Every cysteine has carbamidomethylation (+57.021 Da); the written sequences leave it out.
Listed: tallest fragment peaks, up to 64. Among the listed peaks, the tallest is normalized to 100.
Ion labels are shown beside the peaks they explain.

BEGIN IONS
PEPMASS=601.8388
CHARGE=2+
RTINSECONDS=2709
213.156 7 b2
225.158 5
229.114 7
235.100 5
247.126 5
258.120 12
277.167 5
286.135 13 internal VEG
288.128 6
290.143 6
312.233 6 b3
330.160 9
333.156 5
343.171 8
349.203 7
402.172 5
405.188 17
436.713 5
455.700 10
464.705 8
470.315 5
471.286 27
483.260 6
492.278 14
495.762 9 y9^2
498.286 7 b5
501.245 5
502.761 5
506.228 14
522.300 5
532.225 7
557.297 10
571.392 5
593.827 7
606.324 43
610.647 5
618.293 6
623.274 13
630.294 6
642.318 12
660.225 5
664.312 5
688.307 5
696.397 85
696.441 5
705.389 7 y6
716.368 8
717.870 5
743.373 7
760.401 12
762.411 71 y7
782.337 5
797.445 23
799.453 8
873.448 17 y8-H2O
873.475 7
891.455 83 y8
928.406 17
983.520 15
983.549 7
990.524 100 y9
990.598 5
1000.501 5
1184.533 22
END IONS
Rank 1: VIVEGINMVTK [0.60]; alternatively something unlisted [0.40]
Precursor neutral mass: 1201.663 Da

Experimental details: The sample was digested using trypsin.